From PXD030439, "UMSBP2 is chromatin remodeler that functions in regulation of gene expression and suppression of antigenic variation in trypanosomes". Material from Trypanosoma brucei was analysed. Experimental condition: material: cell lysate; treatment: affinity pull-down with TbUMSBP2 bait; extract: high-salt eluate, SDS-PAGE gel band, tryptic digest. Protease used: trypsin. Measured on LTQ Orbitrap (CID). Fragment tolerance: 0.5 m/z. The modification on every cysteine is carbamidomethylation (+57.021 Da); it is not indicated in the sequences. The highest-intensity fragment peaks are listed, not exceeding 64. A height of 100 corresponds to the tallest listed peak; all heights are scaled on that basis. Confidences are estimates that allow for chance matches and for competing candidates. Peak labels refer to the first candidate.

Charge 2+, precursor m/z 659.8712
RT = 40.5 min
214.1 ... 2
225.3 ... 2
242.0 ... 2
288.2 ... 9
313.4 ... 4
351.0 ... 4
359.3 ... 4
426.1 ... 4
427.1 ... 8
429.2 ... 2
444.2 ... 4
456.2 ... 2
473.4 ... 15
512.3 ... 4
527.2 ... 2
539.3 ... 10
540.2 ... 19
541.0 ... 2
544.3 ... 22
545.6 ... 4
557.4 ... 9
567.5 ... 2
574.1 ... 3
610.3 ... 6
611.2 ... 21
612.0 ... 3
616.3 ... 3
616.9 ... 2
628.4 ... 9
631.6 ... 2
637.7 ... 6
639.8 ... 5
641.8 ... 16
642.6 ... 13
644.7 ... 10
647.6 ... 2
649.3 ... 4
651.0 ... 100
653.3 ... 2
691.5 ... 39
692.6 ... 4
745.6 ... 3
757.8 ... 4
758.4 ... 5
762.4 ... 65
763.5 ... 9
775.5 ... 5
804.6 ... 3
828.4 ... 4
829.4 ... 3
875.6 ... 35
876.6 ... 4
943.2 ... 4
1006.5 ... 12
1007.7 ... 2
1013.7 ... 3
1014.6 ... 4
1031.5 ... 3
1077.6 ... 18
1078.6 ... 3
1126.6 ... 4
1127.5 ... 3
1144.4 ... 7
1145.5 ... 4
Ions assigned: 288.2 [y2], 359.3 [y3], 427.1 [b4-NH3], 444.2 [b4], 456.2 [y4-NH3], 473.4 [y4], 539.3 [b5-H2O], 540.2 [b5-NH3], 541.0 [b5-NH3+i], 544.3 [y5], 557.4 [b5], 610.3 [b6-H2O], 628.4 [b6], 651.0 [precursor-H2O(2+)], 691.5 [y6], 692.6 [y6+i], 758.4 [b7-NH3], 762.4 [y7], 763.5 [y7+i], 775.5 [b7], 828.4 [b8-H2O], 875.6 [y8], 876.6 [y8+i], 1006.5 [y9], 1007.7 [y9+i], 1013.7 [b10-H2O], 1014.6 [b10-NH3], 1031.5 [b10], 1077.6 [y10], 1078.6 [y10+i], 1126.6 [b11-H2O]
Best match: QLAMIAFANALR
Certainty: secure, 99%
Alternative assignments: none
Modifications: none; Chemical formula: C59H99N17O15S; Theoretical neutral mass: 1317.7227 Da; Precursor mass error: +3.9 ppm; Intensity explained: 74%; Bonds covered: 9 of 11; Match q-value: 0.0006; Neutral mass: 1317.728 Da; Order taken from the database: Q1-L2, L11-R12